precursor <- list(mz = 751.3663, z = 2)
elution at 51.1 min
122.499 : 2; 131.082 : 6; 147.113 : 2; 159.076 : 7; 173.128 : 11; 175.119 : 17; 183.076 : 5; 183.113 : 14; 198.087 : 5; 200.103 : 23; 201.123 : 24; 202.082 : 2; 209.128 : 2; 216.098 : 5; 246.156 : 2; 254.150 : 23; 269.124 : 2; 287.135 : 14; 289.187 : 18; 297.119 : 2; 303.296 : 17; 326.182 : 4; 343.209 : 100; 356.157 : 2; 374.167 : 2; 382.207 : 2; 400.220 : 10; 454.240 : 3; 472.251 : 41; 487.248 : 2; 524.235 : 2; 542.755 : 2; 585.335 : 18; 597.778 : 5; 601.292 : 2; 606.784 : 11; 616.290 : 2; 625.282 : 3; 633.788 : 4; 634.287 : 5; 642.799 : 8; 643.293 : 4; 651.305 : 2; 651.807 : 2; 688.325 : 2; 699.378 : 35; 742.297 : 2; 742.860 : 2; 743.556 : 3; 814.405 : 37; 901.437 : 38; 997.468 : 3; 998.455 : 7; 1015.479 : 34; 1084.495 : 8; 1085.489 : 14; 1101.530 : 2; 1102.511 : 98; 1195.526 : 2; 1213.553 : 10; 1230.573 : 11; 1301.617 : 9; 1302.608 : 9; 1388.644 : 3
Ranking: {"LSAQSNSN(+0.98)NIEPAR": "98%"}
Modified residues: deamidation on N8; Elemental formula: C60H100N20O25; Explained intensity: 87%; Backbone bonds with an ion: 13 of 13; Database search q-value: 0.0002; From protein: E3 ubiquitin-protein ligase TRIP12 (Trip12, G5E870); Location: 1086-1099; Protein's organism: Mus musculus; Precursor neutral mass: 1500.718 Da; Residues whose order the peaks leave open: none
What each peak is: 131.082 = internal SA-CO; 159.076 = internal SA; 173.128 = a(2); 175.119 = y(1); 183.113 = b(2)-H2O; 198.087 = internal QS-H2O; 200.103 = internal AQ; 201.123 = b(2); 202.082 = internal SN; 216.098 = internal QS; 246.156 = y(2); 254.150 = b(3)-H2O; 269.124 = internal SAQ-H2O; 287.135 = internal SAQ; 326.182 = y(3)-NH3; 343.209 = y(3); 374.167 = internal SAQS; 382.207 = b(4)-H2O; 400.220 = b(4); 454.240 = y(4)-H2O; 472.251 = y(4); 487.248 = b(5); 542.755 = y(10)-H2O++; 585.335 = y(5); 601.292 = b(6); 606.784 = y(11)-H2O++; 642.799 = y(12)-NH3++; 651.305 = y(12)++; 651.807 = y(12)++ isotope; 688.325 = b(7); 699.378 = y(6); 814.405 = y(7); 901.437 = y(8); 997.468 = y(9)-H2O; 998.455 = y(9)-NH3; 1015.479 = y(9); 1084.495 = y(10)-H2O; 1085.489 = y(10)-NH3; 1102.511 = y(10); 1213.553 = y(11)-NH3; 1230.573 = y(11); 1301.617 = y(12); 1388.644 = y(13)

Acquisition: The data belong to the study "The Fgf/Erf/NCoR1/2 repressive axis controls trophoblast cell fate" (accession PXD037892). Organism of origin: Mus musculus. Experimental condition: strain: TSGFP trophoblast stem cell line; material: trophoblast stem cells; genotype: Tbl1x-3xFlag overexpression; treatment: PD0325901; dose: 3 µM; extract: anti-FLAG co-immunoprecipitation of nuclear extract, on-bead digest; method: Q Exactive HF. For digestion, trypsin was used. Method used for fragmentation: HCD.